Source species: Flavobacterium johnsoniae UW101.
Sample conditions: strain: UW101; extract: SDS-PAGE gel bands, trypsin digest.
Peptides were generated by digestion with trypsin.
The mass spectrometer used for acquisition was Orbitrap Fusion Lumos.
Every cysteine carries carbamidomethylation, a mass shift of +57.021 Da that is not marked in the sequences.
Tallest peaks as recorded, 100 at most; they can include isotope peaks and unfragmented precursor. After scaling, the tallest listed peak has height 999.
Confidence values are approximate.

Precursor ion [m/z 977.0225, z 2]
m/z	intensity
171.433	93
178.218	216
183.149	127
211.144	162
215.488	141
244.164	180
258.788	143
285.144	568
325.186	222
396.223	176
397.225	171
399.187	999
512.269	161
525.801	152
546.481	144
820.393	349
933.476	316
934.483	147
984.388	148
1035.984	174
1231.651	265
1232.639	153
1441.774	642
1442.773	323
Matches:
- [+42.0106]-LENIPINAIIGGNFSNPK 35%
- anything else 65%
Observed mass: 1952.030 Da
Assignments: 399.19 is b3 | 1441.77 is y14 | 285.14 is b2 | 820.39 is y8 | 1442.77 is y14 iso1 | 933.48 is y9 | 1231.65 is y12 | 325.19 is NIP internal | 244.16 is y2 | 396.22 is PINA internal | 211.14 is IP internal | 512.27 is b4 | 934.48 is y9 iso1 | 183.15 is IP-CO internal